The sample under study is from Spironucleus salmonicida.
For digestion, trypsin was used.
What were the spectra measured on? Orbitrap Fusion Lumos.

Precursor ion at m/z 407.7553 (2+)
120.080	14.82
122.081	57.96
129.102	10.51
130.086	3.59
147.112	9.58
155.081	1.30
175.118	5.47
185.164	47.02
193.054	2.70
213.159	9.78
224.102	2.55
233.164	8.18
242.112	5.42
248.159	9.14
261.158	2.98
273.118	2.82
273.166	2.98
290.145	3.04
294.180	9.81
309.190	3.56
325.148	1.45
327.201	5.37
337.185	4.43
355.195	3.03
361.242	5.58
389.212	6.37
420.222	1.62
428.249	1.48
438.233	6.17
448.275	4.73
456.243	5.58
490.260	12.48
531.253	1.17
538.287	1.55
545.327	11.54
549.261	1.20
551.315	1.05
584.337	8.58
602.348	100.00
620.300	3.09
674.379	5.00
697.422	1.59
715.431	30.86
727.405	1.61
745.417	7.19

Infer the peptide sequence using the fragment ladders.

Precursor record: m/z 407.7553 | charge 2+ | neutral mass 813.496 Da.

For the y series, read from the C-terminus and start from water plus a proton (19.018):
y1 147.112: +128.094 = K
y2 248.159: +101.047 = T
y3 361.242: +113.083 = L/I
y4 448.275: +87.033 = S
y5 545.327: +97.052 = P
y6 602.348: +57.021 = G
y7 715.431: +113.083 = L/I
From the last y ion to the intact peptide (MH+): 99.07 = V

VLGPSLTK, calculated mass 813.496 Da, is the peptide that was matched. The masses do not tell L from I, so that choice is not read from the ladders.

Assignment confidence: very high, 99%
Peaks accounted for: y1-H2O (129.102); y1-NH3 (130.086); y1 (147.112); internal-GP (155.081); a2 (185.164); b2 (213.159); internal-GPS-H2O (224.102); internal-GPS (242.112); y2 (248.159); y5++ (273.166); internal-LGPS (355.195); y3 (361.242); y4 (448.275); y5 (545.327); y6-H2O (584.337); y6 (602.348); y7-H2O (697.422); y7 (715.431)